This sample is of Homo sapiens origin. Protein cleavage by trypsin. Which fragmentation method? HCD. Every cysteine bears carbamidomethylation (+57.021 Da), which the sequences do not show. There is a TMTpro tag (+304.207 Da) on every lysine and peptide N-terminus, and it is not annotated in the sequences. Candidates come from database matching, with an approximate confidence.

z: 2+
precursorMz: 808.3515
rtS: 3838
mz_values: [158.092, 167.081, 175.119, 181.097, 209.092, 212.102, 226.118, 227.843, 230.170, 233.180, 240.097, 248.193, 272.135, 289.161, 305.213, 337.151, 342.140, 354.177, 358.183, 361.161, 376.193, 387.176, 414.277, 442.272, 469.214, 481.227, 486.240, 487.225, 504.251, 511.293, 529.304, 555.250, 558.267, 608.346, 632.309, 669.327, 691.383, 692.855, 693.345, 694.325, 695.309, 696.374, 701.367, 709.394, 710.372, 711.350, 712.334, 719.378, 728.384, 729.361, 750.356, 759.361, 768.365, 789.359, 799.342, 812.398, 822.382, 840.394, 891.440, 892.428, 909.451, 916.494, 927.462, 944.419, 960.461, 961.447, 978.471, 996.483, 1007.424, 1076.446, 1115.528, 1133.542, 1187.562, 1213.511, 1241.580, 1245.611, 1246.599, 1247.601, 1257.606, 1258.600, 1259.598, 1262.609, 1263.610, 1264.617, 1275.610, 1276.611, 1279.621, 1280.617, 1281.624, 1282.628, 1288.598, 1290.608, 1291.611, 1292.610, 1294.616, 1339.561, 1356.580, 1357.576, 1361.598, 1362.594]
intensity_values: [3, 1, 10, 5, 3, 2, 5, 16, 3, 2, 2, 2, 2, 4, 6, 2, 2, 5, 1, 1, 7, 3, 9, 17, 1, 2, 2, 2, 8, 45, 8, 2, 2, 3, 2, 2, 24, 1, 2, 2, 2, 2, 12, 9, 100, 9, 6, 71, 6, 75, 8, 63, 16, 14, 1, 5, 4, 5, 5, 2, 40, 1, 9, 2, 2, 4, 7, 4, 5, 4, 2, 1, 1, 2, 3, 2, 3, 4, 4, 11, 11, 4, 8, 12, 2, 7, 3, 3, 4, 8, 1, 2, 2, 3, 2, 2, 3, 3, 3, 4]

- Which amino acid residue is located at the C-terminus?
  Arginine, i.e. R.

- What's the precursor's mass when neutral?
  Evaluating 2 × (m/z − 1.00728) gives 1614.688 Da.

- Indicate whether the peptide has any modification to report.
  Yes. To report: phosphorylation on S2 and phosphorylation on T4.

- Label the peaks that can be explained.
  175.119 (y1 +R), 289.161 (y2 +N), 376.193 (y3 +S), 504.251 (y4 +Q), 632.309 (y5 +Q), 729.361 (y6 +P), 1007.424 (y8 +PT(ph)), 442.272 (b1 +H), 158.092 (y1-NH3), 272.135 (y2-NH3), 358.183 (y3-H2O), 486.240 (y4-H2O), 487.225 (y4-NH3), 711.350 (y6-H2O), 712.334 (y6-NH3), 812.398 (y7-H3PO4), 909.451 (y8-H3PO4), 1076.446 (y9-H3PO4), 511.293 (b2-H3PO4), 608.346 (b3-H3PO4), 789.359 (b4-H3PO4), 414.277 (a1), 759.361 (p-H3PO4^2), 799.342 (p-H2O^2), 226.118 (int PQ), 354.177 (int PQQ), 555.250 (int PQQSN), 305.213 (whole tag)

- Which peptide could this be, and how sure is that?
  HS(ph)PT(ph)PQQSNR
Probability: 0.99

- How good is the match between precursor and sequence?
  Since the calculated m/z is 808.3511, the error works out to +0.4 ppm.

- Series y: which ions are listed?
  y1, y2, y3, y4, y5, y6 and y8.

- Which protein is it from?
  Serine/arginine repetitive matrix protein 1 (SRRM1, Q8IYB3), residues 413 to 422.

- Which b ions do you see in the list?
  b1.